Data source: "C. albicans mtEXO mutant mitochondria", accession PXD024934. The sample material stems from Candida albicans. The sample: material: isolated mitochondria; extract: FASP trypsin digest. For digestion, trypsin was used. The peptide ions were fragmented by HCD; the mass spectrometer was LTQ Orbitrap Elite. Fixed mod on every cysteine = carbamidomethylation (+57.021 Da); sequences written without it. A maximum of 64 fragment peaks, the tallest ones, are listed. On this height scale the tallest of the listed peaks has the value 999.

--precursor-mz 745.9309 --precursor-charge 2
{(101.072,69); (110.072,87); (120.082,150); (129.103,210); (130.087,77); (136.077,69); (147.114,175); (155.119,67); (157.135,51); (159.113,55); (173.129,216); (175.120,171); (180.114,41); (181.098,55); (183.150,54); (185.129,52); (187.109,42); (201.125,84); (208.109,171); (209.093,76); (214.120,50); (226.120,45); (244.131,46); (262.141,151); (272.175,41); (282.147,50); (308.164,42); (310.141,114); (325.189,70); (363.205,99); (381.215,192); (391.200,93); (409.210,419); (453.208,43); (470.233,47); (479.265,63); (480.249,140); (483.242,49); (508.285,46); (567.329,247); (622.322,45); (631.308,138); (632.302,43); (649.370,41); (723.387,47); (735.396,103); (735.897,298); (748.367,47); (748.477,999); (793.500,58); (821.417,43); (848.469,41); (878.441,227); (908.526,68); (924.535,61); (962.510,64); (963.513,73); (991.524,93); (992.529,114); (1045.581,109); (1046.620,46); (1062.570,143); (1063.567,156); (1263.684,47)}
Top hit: KFGIHDLLPPTPR (good)
Modified residues: none | Theoretical neutral mass: 1489.8405 Da | Cleavages seen: 6 of 12 | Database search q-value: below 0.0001 | Source protein: Mitochondrial 54S ribosomal protein YmL25 (CAALFM_CR10830CA, A0A1D8PUC5) | Measured neutral mass: 1489.847 Da
Marked peaks: 567.329 is y5+, 175.120 is y1+, 120.082 is imm. F, 1045.581 is y9+, 110.072 is imm. H, 908.526 is y8+, 924.535 is b8+, 793.500 is y7+, 272.175 is y2+
Probable second peptide in the scan: QPTVAIGAQNVFDK, 2+, precursor 744.40. Ions: 147.114 is y1+, 226.120 is b2+, 262.141 is y2+, 409.210 is y3+, 622.322 is y5+, 821.417 is y7+, 878.441 is y8+, 991.524 is y9+, 1062.570 is y10+